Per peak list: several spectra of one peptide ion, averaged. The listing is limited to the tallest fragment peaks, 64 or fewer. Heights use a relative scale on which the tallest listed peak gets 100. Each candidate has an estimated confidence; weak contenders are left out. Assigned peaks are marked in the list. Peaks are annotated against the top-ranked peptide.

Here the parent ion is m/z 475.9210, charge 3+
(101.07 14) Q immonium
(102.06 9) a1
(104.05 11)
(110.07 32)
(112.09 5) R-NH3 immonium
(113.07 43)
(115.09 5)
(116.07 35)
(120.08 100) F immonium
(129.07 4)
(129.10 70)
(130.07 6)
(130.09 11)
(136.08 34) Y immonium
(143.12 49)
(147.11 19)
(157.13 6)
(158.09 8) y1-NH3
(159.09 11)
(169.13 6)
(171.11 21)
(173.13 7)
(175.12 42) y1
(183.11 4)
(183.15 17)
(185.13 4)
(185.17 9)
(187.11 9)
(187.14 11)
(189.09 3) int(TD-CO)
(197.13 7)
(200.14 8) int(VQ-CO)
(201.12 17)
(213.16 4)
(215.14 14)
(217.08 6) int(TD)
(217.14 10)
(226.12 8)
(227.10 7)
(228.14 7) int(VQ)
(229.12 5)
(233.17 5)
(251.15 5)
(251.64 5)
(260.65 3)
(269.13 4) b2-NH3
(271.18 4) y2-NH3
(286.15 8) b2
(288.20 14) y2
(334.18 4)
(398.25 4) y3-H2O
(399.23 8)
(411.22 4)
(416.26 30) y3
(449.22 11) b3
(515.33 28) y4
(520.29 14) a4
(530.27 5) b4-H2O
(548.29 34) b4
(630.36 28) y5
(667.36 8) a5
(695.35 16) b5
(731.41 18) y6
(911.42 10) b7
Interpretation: ERYVFTDVQLR (99%)
Modifications: none
Formula: C64H100N18O19
Calculated monoisotopic mass: 1424.7412 Da
Explained intensity: 49%
Order taken from the database: E1-R2

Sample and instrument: Organism of origin: Escherichia coli. Ions fragmented via HCD.